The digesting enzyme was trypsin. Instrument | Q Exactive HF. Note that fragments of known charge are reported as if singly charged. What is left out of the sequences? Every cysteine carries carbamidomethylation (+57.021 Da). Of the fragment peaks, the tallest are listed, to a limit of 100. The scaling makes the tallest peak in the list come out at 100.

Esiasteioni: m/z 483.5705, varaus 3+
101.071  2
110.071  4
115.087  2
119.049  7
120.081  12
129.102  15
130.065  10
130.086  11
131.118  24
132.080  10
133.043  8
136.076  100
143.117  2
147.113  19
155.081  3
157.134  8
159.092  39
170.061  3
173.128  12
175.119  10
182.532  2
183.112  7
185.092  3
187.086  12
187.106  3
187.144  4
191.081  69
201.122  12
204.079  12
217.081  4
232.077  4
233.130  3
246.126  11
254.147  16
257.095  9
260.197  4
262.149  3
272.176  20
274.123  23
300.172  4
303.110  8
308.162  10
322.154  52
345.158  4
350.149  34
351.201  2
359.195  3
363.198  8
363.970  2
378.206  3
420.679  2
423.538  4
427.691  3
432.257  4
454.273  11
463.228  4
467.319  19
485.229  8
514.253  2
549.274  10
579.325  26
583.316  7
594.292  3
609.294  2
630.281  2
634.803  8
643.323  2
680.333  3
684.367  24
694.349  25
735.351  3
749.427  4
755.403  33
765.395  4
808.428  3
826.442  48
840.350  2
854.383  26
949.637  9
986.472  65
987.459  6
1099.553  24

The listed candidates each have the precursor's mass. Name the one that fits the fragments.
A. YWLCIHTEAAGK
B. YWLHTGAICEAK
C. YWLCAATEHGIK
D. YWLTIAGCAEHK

Selected: C, YWLCAATEHGIK.

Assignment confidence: 0.99
Marked peaks: H immonium = 110.071, y1-H2O = 129.102, y1-NH3 = 130.086, C(cam) immonium = 133.043, Y immonium = 136.076, y1 = 147.113, W immonium = 159.092, internal-CA-CO = 204.079, internal-CA = 232.077, internal-LC-CO = 246.126, y2 = 260.197, internal-WL-CO = 272.176, internal-LC = 274.123, internal-WL = 300.172, internal-CAA = 303.110, a2 = 322.154, internal-LCA = 345.158, b2 = 350.149, y7^2 = 378.206, y4 = 454.273, y9-NH3^2 = 485.229, y5 = 583.316, y11-NH3^2 = 634.803, y11^2 = 643.323, y6 = 684.367, y7 = 755.403, y8-H2O = 808.428, y8 = 826.442, y9 = 986.472, y10 = 1099.553